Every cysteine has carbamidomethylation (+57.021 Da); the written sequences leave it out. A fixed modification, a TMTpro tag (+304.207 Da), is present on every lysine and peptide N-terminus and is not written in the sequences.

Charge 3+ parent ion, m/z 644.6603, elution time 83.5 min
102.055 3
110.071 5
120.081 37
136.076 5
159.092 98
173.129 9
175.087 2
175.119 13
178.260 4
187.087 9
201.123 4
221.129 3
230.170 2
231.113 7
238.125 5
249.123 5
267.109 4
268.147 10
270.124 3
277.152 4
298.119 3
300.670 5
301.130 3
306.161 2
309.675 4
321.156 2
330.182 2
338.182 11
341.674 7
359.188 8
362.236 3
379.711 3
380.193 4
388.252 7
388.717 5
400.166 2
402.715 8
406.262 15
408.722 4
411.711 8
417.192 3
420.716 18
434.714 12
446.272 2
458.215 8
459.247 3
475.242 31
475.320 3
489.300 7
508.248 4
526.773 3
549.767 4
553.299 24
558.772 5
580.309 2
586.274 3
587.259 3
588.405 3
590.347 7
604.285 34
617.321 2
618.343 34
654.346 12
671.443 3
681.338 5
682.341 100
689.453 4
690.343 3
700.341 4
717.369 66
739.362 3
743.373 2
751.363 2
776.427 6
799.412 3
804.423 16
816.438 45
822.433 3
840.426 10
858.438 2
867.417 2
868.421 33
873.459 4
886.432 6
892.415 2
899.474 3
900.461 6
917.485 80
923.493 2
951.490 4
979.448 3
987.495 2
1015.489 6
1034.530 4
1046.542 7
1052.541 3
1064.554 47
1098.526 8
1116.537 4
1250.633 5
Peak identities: 175.119 [y1 +R], 338.182 [y2 +Y], 475.242 [y3 +H], 238.125 [y3(2+)], 604.285 [y4 +E], 717.369 [y5 +L], 359.188 [y5(2+)], 816.438 [y6 +V], 408.722 [y6(2+)], 917.485 [y7 +T], 459.247 [y7(2+)], 1064.554 [y8 +F], 1250.633 [y9 +W], 690.343 [y10(2+) +E], 406.262 [b1 +T], 553.299 [b2 +M(+15.99)], 682.341 [b3 +E], 868.421 [b4 +W], 1015.489 [b5 +F], 1116.537 [b6 +T], 321.156 [y2-NH3], 458.215 [y3-NH3], 586.274 [y4-H2O], 587.259 [y4-NH3], 700.341 [y5-NH3], 799.412 [y6-NH3], 899.474 [y7-H2O], 900.461 [y7-NH3], 1046.542 [y8-H2O], 681.338 [y10-H2O(2+)], 489.300 [b2-CH4SO], 618.343 [b3-CH4SO], 804.423 [b4-CH4SO], 951.490 [b5-CH4SO], 1052.541 [b6-CH4SO], 1098.526 [b6-H2O], 654.346 [a3], 840.426 [a4], 987.495 [a5], 173.129 [TV-CO internal], 201.123 [TV internal], 221.129 [FT-CO internal], 231.113 [FT-H2O internal], 249.123 [FT internal], 267.109 [EH internal], 301.130 [HY internal], 380.193 [LEH internal], 102.055 [imm. E], 110.071 [imm. H], 120.081 [imm. F], 136.076 [imm. Y], 159.092 [imm. W]
Likeliest peptide: TM(+15.99)EWFTVLEHYR
Confidence: 0.99
Runners-up: none
Molecular formula: C83[13C]7H131N19[15N]2O24S
Calculated monoisotopic mass: 1930.9572 Da
Mass error: +1.0 ppm
Matched intensity: 81%
Bonds covered: 11 of 11
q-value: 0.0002
Organism: Mus musculus

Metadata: Source species: Mus musculus. Recorded for this sample: material: heart. The protein sample was treated with trypsin for digestion. These are HCD spectra acquired on Orbitrap Fusion Lumos.